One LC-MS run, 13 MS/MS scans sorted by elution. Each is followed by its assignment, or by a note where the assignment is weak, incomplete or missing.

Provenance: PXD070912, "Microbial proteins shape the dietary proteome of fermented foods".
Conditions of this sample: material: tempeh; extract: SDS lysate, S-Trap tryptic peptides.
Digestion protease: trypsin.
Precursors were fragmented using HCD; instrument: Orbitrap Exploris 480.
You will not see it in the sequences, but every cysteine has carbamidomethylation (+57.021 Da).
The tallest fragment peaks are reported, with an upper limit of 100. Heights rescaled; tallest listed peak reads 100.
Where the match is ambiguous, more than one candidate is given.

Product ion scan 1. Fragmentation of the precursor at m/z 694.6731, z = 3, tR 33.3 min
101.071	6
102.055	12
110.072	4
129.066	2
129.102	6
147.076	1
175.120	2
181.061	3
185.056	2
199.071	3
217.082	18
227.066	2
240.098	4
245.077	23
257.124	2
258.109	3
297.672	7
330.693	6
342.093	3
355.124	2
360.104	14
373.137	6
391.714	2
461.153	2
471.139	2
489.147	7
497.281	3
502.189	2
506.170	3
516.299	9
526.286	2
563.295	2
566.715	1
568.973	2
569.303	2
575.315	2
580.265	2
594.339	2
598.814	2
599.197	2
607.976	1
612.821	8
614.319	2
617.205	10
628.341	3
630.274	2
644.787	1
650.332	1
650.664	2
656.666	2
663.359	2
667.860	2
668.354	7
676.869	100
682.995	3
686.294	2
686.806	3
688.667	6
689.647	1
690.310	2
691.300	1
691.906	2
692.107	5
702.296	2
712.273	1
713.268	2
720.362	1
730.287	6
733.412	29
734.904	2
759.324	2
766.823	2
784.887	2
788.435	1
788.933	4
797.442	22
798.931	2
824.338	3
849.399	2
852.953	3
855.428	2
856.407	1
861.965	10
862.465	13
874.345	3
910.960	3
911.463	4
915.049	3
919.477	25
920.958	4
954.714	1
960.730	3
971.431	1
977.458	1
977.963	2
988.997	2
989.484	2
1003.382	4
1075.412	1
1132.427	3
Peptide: DEDEQIPSHPPRRPSHGK 90%
Chemical formula: C87H136N30O30
Precursor error: -3.1 ppm
Bonds covered: 7 of 17
Neutral mass: 2080.997 Da
Cleavage: one end was not made by the enzyme
What each peak is: 101.071 (imm. Q), 102.055 (imm. E), 110.072 (imm. H), 129.102 (y1-H2O+), 217.082 (a2+), 227.066 (b2-H2O+), 240.098 (internal EQ-H2O), 245.077 (b2+), 258.109 (internal EQ), 342.093 (b3-H2O+), 355.124 (internal DEQ-H2O), 360.104 (b3+), 373.137 (internal DEQ), 461.153 (a4+), 471.139 (b4-H2O+), 489.147 (b4+), 516.299 (y9++), 599.197 (b5-H2O+), 617.205 (b5+), 628.341 (y11++), 667.860 (y12-H2O++), 668.354 (y12-NH3++), 676.869 (y12++), 688.667 (prec-H2O+++), 702.296 (a6+), 712.273 (b6-H2O+), 713.268 (b6-NH3+), 730.287 (b6+), 733.412 (y13++), 788.435 (y14-H2O++), 788.933 (y14-NH3++), 797.442 (y14++), 852.953 (y15-H2O++), 861.965 (y15++), 862.465 (y15++ 13C), 910.960 (y16-NH3++), 911.463 (y16-NH3++ 13C), 919.477 (y16++)

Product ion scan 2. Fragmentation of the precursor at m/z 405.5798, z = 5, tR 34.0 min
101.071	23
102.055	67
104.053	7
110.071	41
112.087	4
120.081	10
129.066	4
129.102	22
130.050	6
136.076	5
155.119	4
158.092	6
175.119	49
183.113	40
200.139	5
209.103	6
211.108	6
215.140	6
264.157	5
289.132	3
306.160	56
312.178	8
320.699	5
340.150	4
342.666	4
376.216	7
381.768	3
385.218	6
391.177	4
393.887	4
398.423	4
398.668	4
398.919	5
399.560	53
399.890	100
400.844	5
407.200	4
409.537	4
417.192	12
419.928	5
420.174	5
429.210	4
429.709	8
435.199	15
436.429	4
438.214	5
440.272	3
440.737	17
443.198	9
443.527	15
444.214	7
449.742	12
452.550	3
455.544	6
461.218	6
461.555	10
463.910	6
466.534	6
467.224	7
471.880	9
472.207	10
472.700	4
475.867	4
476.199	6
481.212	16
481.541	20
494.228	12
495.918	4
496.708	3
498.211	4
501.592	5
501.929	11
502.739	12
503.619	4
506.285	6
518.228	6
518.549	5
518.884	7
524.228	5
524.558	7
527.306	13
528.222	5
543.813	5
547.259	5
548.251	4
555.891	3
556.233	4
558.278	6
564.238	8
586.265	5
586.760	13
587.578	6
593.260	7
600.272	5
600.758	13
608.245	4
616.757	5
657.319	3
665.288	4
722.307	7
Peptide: QVEAHHFCAHQNEEMR at M+1 45%; or QVEAHHFCAHQDEEMR 40%
The evidence is split between these peptides.
Neutral mass: 2022.863 Da (M+1 peak)
What each peak is for the leading candidate: 101.071 (a1+), 102.055 (imm. E), 104.053 (imm. M), 110.071 (imm. H), 112.087 (imm. R-NH3), 120.081 (imm. F), 158.092 (y1-NH3+), 175.119 (y1+), 200.139 (a2+), 209.103 (y3-H2O++), 211.108 (b2-NH3+), 289.132 (y2-NH3+), 306.160 (y2+), 340.150 (b3-NH3+), 342.666 (b6-H2O++), 417.192 (y3-H2O+), 435.199 (y3+), 472.207 (y7++), 496.708 (b8-NH3++), 547.259 (b5-H2O+), 548.251 (b5-NH3+), 556.233 (y13+++), 564.238 (y4+), 600.272 (b10-H2O++), 600.758 (b10-NH3++)

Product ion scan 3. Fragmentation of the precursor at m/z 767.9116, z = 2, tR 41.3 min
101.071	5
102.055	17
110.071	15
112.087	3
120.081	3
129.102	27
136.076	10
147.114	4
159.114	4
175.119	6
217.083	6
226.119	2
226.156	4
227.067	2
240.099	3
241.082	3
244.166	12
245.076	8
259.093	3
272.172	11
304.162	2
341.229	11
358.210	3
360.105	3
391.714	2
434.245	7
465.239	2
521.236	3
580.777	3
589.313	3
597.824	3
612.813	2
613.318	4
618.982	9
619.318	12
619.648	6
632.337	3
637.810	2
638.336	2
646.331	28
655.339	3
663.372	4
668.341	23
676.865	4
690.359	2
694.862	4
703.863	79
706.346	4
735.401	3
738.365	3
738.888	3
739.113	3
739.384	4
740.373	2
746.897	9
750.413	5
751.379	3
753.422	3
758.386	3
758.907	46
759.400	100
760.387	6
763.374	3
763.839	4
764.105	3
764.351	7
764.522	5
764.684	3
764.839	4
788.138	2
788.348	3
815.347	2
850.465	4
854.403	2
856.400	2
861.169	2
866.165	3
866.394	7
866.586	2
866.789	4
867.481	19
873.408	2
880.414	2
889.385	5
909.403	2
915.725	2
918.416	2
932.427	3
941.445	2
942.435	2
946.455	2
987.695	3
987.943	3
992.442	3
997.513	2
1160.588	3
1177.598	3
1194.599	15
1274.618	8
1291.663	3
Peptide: IARPSRADFYNPK 99%
Chemical formula: C69H107N21O19
Precursor error: +2.2 ppm
Bonds covered: 6 of 12
Neutral mass: 1533.809 Da
Cleavage: one end was not made by the enzyme
What each peak is: 112.087 (imm. R-NH3), 120.081 (imm. F), 129.102 (y1-H2O+), 136.076 (imm. Y), 147.114 (y1+), 226.156 (y2-H2O+), 244.166 (y2+), 341.229 (b3+), 358.210 (y3+), 434.245 (b8++), 589.313 (b10++), 637.810 (b11-NH3++), 646.331 (b11++), 668.341 (y5+), 694.862 (b12++), 758.907 (prec-H2O++), 759.400 (prec-NH3++), 850.465 (b8-NH3+), 854.403 (y7+), 867.481 (b8+), 997.513 (b9-NH3+), 1160.588 (b10-NH3+), 1177.598 (b10+), 1194.599 (y10+), 1274.618 (b11-NH3+), 1291.663 (b11+)

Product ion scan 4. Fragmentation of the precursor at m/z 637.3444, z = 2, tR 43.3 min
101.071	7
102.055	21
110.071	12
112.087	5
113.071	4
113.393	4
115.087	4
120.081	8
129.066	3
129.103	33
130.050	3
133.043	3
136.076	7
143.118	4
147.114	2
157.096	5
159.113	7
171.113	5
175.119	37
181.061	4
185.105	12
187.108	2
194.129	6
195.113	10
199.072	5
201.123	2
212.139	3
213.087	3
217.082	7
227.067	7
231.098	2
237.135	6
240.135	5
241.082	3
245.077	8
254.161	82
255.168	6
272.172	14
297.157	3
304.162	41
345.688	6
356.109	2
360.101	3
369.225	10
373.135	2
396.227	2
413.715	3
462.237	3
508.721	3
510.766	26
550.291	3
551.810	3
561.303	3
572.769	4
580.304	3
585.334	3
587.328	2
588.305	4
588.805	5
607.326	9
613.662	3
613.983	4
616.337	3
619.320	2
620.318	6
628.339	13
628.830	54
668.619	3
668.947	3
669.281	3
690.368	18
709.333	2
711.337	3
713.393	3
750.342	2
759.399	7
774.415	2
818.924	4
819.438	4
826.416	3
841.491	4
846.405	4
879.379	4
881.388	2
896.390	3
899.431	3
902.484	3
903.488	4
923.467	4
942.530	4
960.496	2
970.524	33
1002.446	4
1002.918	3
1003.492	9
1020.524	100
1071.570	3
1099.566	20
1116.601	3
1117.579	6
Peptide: PRPPHQKEER 99%
Chemical formula: C54H88N20O16
Precursor error: +4.3 ppm
Bonds covered: 9 of 9
Neutral mass: 1272.674 Da
Cleavage: one end was not made by the enzyme
What each peak is: 101.071 (imm. Q), 102.055 (imm. E), 110.071 (imm. H), 112.087 (imm. R-NH3), 175.119 (y1+), 195.113 (internal PP), 237.135 (b2-NH3+), 254.161 (b2+), 304.162 (y2+), 413.715 (y6++), 462.237 (y7++), 510.766 (y8++), 550.291 (b9++), 561.303 (y4+), 580.304 (y9-NH3++), 585.334 (b5+), 588.805 (y9++), 620.318 (internal PHQKE), 628.339 (prec-H2O++), 628.830 (prec-NH3++), 713.393 (b6+), 826.416 (y6+), 841.491 (b7+), 923.467 (y7+), 942.530 (a8+), 970.524 (b8+), 1003.492 (y8-NH3+), 1020.524 (y8+), 1071.570 (a9+), 1099.566 (b9+)

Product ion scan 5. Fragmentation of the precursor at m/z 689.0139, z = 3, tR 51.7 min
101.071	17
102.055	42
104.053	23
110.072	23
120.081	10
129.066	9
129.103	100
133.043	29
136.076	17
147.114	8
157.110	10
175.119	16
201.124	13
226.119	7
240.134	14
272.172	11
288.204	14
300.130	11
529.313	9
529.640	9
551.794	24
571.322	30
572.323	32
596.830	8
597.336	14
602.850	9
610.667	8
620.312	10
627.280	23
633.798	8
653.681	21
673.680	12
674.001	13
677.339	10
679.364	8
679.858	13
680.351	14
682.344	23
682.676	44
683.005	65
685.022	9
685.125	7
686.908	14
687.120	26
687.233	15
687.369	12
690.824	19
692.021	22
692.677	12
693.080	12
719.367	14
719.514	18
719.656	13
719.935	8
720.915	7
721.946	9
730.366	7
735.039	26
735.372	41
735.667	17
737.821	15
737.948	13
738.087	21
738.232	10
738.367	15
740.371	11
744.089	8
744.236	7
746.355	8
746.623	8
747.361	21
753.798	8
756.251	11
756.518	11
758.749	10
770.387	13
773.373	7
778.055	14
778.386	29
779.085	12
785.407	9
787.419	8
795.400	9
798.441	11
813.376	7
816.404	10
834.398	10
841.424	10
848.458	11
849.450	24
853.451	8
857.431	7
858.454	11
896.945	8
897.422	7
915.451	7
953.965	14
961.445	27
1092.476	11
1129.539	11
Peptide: RQFSTPEDMLAGTSNRPR at M+2 90%
Chemical formula: C85H139N29O29S
Bonds covered: 9 of 17
Neutral mass: 2064.020 Da (M+2 peak)
What each peak is: 101.071 (imm. Q), 102.055 (imm. E), 104.053 (imm. M), 120.081 (imm. F), 157.110 (y1-H2O+), 175.119 (y1+), 272.172 (y2+), 551.794 (y10++), 620.312 (b5+), 682.344 (prec-H2O+++), 682.676 (prec-NH3+++), 683.005 (prec-NH3+++ 13C), 770.387 (y7-NH3+), 787.419 (y7+), 816.404 (y15++), 841.424 (y8-NH3+), 858.454 (y8+), 953.965 (y17++), 961.445 (b8+), 1092.476 (b9+)

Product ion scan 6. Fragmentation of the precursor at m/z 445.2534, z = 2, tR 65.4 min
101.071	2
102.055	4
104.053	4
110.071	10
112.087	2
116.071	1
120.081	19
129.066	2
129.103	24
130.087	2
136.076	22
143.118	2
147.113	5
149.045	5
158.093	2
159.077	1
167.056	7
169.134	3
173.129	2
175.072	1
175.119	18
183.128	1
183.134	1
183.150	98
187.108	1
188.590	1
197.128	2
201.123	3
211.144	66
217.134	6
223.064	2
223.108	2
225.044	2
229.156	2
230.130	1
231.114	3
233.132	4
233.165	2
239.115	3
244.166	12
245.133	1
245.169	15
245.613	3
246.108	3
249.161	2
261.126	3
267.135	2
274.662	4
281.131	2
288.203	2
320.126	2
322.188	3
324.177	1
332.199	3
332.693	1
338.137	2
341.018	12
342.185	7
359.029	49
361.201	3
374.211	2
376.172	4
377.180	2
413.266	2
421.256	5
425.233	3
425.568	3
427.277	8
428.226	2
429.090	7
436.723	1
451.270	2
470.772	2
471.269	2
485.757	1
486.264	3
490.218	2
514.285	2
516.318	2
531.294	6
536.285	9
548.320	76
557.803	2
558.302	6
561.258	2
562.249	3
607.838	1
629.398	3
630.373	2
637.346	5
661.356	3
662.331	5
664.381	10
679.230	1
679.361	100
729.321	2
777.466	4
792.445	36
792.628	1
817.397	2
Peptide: PIMPYLR 99%
Chemical formula: C42H68N10O9S
Precursor error: +3.5 ppm
Bonds covered: 6 of 6
Neutral mass: 888.492 Da
Cleavage: one end was not made by the enzyme
What each peak is: 104.053 (imm. M), 112.087 (imm. R-NH3), 136.076 (imm. Y), 158.093 (y1-NH3+), 175.119 (y1+), 183.150 (a2+), 211.144 (b2+), 245.133 (internal IM), 261.126 (internal PY), 274.662 (y4++), 288.203 (y2+), 324.177 (b3-H2O+), 342.185 (b3+), 374.211 (internal PYL), 451.270 (y3+), 531.294 (y4-NH3+), 548.320 (y4+), 662.331 (y5-NH3+), 679.361 (y5+), 792.445 (y6+)

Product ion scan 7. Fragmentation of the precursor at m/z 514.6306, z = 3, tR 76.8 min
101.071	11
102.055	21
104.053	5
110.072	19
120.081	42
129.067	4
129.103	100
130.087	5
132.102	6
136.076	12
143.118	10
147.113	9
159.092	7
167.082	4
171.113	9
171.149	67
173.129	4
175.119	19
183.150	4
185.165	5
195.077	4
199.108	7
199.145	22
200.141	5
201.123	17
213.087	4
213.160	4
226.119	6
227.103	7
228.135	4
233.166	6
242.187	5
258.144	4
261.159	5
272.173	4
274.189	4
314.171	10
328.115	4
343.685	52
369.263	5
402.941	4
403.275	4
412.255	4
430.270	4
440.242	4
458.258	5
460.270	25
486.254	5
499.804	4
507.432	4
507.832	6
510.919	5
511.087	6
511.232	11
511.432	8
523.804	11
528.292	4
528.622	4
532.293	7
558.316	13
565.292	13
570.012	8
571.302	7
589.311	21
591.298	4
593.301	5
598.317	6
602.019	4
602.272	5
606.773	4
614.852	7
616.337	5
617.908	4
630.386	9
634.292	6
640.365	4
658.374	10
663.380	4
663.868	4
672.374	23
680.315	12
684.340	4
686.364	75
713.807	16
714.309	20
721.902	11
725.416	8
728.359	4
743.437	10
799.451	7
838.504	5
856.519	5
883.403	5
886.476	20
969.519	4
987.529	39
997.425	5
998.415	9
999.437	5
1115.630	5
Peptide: VVDLKTSLPEWVR 99%
Chemical formula: C71H116N18O20
Precursor error: +5.6 ppm
Bonds covered: 12 of 12
Neutral mass: 1540.870 Da
Cleavage: one end was not made by the enzyme
What each peak is: 102.055 (imm. E), 159.092 (imm. W), 171.149 (a2+), 173.129 (internal SL-CO), 175.119 (y1+), 199.108 (internal PE-CO), 199.145 (b2+), 201.123 (internal SL), 227.103 (internal PE), 242.187 (internal LK), 274.189 (y2+), 314.171 (b3+), 343.685 (y5++), 430.270 (internal LKTS), 460.270 (y3+), 558.316 (y9++), 571.302 (y4-H2O+), 589.311 (y4+), 614.852 (y10++), 663.868 (y11-NH3++), 672.374 (y11++), 686.364 (y5+), 721.902 (y12++), 725.416 (b7-H2O+), 743.437 (b7+), 799.451 (y6+), 838.504 (b8-H2O+), 856.519 (b8+), 886.476 (y7+), 969.519 (y8-H2O+), 987.529 (y8+), 1115.630 (y9+)

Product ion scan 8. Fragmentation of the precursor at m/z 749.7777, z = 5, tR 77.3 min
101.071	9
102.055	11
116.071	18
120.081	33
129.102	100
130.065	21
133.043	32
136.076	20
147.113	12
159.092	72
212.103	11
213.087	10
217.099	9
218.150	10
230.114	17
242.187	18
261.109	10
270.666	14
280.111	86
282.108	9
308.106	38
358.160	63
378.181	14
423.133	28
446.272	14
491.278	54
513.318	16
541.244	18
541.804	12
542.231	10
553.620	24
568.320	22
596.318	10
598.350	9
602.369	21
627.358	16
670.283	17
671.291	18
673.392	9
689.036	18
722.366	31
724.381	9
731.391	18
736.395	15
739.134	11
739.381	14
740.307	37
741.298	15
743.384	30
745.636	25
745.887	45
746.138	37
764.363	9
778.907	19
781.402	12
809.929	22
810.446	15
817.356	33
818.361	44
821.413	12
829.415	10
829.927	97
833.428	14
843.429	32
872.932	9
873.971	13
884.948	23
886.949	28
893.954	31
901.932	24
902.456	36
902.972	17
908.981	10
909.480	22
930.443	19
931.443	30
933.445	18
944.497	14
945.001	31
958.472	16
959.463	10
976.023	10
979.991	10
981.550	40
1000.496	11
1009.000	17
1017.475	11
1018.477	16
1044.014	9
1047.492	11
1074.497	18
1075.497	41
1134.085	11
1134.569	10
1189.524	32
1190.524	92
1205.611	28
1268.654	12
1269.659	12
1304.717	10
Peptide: LKPDNRIESEGGFIETWNPNNKPFQCAGVALSR 90%
Chemical formula: C164H254N48O51S
Precursor error: +1.1 ppm
Bonds covered: 13 of 32
Neutral mass: 3743.852 Da
Cleavage: one end was not made by the enzyme
What each peak is: 101.071 (imm. Q), 102.055 (imm. E), 120.081 (imm. F), 133.043 (imm. C(cam)), 159.092 (imm. W), 242.187 (b2+), 446.272 (y4+), 553.620 (y15+++), 596.318 (internal PDNRI), 602.369 (y6+), 722.366 (b13++), 724.381 (y13++), 778.907 (b14++), 781.402 (y14++), 821.413 (y15-NH3++), 829.927 (y15++), 833.428 (y8+), 843.429 (b15++), 884.948 (b16-H2O++), 886.949 (y16++), 893.954 (b16++), 979.991 (y17++), 1044.014 (b18++), 1205.611 (y11+)

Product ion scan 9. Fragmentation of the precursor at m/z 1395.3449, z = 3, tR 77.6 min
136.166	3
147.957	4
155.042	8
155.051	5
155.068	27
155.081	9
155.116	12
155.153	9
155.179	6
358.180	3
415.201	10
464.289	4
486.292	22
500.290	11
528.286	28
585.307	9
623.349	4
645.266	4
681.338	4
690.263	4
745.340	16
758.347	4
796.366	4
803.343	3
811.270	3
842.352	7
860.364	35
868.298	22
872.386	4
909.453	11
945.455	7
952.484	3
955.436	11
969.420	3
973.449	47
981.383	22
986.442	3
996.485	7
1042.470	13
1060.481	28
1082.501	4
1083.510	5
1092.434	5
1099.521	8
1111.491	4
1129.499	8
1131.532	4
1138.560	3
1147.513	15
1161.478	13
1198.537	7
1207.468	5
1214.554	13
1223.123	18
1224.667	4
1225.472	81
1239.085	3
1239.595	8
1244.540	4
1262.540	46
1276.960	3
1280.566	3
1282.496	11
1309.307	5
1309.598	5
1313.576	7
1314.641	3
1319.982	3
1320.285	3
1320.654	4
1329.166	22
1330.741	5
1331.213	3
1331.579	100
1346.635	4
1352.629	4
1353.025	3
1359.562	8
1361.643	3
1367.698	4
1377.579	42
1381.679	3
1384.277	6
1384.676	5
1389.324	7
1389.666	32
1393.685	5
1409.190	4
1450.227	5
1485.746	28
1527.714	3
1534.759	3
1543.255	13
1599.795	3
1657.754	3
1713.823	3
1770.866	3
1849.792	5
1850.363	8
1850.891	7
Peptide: LNECQLNNLN(deam)ALEPDHRVESEGGLIQTWNSQHPELK 99%
Chemical formula: C178H279N53O62S
Precursor error: +2.4 ppm
Bonds covered: 18 of 35
Neutral mass: 4183.013 Da
What each peak is: 486.292 (y4+), 623.349 (y5+), 645.266 (b5+), 758.347 (b6+), 872.386 (b7+), 952.484 (y8+), 969.420 (b8-NH3+), 986.442 (b8+), 1082.501 (b9-NH3+), 1083.510 (b9-NH3+ 13C), 1099.521 (b9+), 1138.560 (y9+), 1214.554 (b10+), 1223.123 (y21++), 1239.085 (b21++), 1239.595 (y10+), 1320.654 (y23-NH3++), 1329.166 (y23++), 1352.629 (b24++), 1384.676 (y24-H2O++), 1389.324 (prec-H2O+++), 1389.666 (prec-NH3+++), 1393.685 (y24++), 1409.190 (b25++), 1450.227 (y25++), 1485.746 (y26++), 1527.714 (b13+), 1534.759 (y27-NH3++), 1543.255 (y27++), 1599.795 (y28++), 1713.823 (y30++)

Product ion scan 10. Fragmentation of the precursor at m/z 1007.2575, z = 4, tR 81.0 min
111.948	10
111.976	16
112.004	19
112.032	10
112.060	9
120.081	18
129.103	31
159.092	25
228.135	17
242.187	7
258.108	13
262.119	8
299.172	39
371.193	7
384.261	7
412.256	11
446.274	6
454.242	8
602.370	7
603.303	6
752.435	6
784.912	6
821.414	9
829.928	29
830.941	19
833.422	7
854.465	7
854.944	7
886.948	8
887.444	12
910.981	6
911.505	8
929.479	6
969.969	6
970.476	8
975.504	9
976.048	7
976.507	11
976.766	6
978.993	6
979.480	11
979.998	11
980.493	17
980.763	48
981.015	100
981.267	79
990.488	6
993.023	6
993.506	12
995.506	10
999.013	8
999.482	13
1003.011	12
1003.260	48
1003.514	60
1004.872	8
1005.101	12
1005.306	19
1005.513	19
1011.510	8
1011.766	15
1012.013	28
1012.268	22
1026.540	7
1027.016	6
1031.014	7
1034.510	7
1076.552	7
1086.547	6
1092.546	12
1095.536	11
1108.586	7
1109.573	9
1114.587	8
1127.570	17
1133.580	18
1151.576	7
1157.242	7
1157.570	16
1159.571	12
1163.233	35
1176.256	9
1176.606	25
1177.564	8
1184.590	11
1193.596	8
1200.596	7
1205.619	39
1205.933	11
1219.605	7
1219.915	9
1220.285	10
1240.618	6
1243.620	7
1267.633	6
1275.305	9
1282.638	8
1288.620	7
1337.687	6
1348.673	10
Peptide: LNALKPDN(-nh3)RIESEGGFIETWNPNNKPFQCAGVALSR 35%
Neutral mass: 4025.001 Da
What each peak is: 120.081 (imm. F), 159.092 (imm. W), 228.135 (b2+), 262.119 (internal GGF), 299.172 (b3+), 384.261 (a4+), 412.256 (b4+), 446.274 (y4+), 454.242 (internal PNNK), 602.370 (y6+), 603.303 (y11++), 752.435 (b7+), 821.414 (y15-NH3++), 829.928 (y15++), 833.422 (y8+), 886.948 (y16++), 887.444 (y16++ 13C), 979.998 (y17++), 980.493 (y17++ 13C), 1003.011 (prec-NH3++++), 1003.260 (prec-NH3++++ 13C), 1003.514 (prec-NH3++++ 13C2), 1034.510 (b19++), 1127.570 (b20++), 1151.576 (y20++), 1184.590 (b21++), 1205.619 (y11+)

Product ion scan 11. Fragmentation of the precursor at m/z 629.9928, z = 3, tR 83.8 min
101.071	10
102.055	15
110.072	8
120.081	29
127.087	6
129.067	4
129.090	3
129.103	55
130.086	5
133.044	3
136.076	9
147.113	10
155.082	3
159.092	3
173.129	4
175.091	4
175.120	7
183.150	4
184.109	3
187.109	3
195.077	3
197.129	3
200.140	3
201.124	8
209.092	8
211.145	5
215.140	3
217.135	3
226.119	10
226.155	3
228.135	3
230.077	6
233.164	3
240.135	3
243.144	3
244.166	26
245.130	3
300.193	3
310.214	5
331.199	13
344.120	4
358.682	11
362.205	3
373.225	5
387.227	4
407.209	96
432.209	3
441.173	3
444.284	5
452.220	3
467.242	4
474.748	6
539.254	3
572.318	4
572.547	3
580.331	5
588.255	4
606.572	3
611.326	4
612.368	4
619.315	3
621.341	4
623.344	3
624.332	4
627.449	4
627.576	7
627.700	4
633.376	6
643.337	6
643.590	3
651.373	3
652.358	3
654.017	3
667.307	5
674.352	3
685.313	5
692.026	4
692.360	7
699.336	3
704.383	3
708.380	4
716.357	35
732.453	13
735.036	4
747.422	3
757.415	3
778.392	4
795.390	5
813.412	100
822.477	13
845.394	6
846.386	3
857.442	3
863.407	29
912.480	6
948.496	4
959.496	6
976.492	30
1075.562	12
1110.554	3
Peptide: N(deam)NNPFKFLVPPQESQK 55%; or NN(deam)NPFKFLVPPQESQK 40%
These differ only in where the modification sits.
Neutral mass: 1886.957 Da
What each peak is for the leading candidate: 101.071 (imm. Q), 102.055 (imm. E), 120.081 (imm. F), 129.103 (y1-H2O+), 130.086 (y1-NH3+), 147.113 (y1+), 197.129 (internal VP), 217.135 (internal PF-CO), 226.119 (internal PQ), 230.077 (b2+), 245.130 (internal PF), 310.214 (internal LVP), 344.120 (b3+), 358.682 (y6++), 362.205 (y3+), 373.225 (internal PFK), 407.209 (y7++), 432.209 (b7++), 441.173 (b4+), 633.376 (internal PFKFL), 667.307 (internal PPQESQ), 699.336 (y6-NH3+), 716.357 (y6+), 813.412 (y7+), 845.394 (b7-H2O+), 846.386 (b7-NH3+), 863.407 (b7+), 912.480 (y8+), 948.496 (a8+), 976.492 (b8+), 1075.562 (b9+)

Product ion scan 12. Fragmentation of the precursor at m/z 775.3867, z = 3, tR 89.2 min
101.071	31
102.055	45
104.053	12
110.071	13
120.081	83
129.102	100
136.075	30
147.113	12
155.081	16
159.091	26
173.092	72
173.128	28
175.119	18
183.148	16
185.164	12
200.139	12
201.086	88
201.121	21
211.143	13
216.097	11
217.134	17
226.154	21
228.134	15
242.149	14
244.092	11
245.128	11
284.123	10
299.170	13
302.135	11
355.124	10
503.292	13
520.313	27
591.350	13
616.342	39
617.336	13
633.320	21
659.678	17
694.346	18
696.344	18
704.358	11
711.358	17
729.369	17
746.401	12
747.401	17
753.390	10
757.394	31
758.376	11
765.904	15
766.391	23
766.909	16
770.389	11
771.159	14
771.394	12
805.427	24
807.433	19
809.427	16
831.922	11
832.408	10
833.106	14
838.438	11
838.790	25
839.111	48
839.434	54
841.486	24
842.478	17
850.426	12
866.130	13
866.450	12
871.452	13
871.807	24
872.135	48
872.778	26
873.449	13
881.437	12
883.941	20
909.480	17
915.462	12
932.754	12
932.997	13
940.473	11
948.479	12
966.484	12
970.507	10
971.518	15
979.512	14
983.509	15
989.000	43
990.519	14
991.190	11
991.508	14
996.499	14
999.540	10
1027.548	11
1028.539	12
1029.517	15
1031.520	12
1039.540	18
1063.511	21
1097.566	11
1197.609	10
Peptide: AEFPIFDKVDVN(deam)GDNAAPLYK 90%
Chemical formula: C107H158N24O34
Precursor error: +0.4 ppm
Bonds covered: 8 of 20
Neutral mass: 2323.138 Da
What each peak is: 102.055 (imm. E), 120.081 (imm. F), 129.102 (y1-H2O+), 136.075 (imm. Y), 147.113 (y1+), 173.092 (a2+), 201.086 (b2+), 520.313 (y4+), 591.350 (y5+), 873.449 (y8-H2O+), 940.473 (y17++), 948.479 (b8+), 989.000 (y18++), 1063.511 (y10+)

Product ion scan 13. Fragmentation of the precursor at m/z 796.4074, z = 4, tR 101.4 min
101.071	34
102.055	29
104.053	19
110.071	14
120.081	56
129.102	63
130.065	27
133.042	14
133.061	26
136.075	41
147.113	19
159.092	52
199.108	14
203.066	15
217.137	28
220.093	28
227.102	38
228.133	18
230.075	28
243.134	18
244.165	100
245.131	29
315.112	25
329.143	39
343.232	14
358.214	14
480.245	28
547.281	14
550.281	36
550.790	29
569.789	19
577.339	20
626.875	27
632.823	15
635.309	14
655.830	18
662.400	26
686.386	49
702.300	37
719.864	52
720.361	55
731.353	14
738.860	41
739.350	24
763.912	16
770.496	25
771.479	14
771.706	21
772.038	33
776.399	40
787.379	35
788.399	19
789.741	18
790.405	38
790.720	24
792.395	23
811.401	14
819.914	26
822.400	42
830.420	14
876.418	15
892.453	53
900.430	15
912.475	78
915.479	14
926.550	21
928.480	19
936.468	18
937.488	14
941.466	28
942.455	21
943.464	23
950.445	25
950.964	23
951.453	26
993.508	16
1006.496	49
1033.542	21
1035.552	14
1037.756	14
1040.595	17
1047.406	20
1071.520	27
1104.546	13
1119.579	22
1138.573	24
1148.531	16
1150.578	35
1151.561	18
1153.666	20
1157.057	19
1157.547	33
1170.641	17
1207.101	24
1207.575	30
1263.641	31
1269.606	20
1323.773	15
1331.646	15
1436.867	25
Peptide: RFRLPEDANPNQISCTLEN(deam)GVLNVTVPK 85%
Chemical formula: C137H224N40O45S
Precursor error: -5.8 ppm
Bonds covered: 15 of 27
Neutral mass: 3181.600 Da
What each peak is: 101.071 (imm. Q), 102.055 (imm. E), 120.081 (imm. F), 129.102 (y1-H2O+), 133.042 (imm. C(cam)), 147.113 (y1+), 244.165 (y2+), 343.232 (y3+), 480.245 (b12+++), 550.281 (b9++), 655.830 (b11++), 719.864 (b12++), 720.361 (b12++ 13C), 763.912 (y14-H2O++), 772.038 (b20+++), 776.399 (b13++), 811.401 (b14-NH3++), 819.914 (b14++), 926.550 (y9+), 928.480 (y17-NH3++), 941.466 (b16-H2O++), 950.445 (b16++), 1033.542 (y19-H2O++), 1071.520 (b18++), 1148.531 (b20-H2O++), 1157.547 (b20++), 1170.641 (y11+), 1207.101 (b21++), 1263.641 (b22++)